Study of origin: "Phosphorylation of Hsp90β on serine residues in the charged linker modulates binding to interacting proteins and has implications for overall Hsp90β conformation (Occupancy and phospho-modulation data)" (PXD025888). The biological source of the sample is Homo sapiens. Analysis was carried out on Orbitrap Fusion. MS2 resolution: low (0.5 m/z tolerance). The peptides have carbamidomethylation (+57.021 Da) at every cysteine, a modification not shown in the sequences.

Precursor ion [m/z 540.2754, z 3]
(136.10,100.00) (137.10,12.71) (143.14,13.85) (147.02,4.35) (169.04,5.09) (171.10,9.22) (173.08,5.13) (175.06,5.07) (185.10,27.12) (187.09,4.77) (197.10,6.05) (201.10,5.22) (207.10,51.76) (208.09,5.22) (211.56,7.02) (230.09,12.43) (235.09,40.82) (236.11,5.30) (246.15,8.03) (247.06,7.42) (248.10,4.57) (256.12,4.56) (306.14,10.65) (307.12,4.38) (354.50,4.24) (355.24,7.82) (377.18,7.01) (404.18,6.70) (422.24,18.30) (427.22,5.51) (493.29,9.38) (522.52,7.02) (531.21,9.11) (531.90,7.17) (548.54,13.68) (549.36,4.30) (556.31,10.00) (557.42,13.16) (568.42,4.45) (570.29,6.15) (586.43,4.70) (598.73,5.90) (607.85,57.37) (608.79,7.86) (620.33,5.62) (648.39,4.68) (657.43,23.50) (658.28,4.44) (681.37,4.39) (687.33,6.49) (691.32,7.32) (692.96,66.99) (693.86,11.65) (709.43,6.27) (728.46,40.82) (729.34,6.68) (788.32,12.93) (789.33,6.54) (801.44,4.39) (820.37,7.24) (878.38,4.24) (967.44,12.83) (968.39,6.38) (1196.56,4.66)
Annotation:
185.10,y1 +R[+10.0083]
422.24,y3 +AR[+10.0083]
709.43,y6 +ATD
355.24,y6^2+
493.29,y8^2+ +FE
557.42,y9^2+ +Q
607.85,y10^2+ +T
657.43,y11^2+ +V
692.96,y12^2+ +A
728.46,y13^2+ +A
235.09,b2 +YA
306.14,b3 +A
404.18,y3-H2O
620.33,y5-H2O
691.32,y6-H2O
967.44,y8-H2O
548.54,y9-H2O^2+
207.10,a2
136.10,Imm-Y
968.39,y8-H2O isotope
Sequence: YAAVTQFEATDAR[+10.0083]R[+10.0083]
Certainty: almost certain, 99%
Modifications: a heavy SILAC label on R13 and a heavy SILAC label on R14 | Precursor mass error: +1.8 ppm | Intensity explained: 64% | Measured neutral mass: 1617.804 Da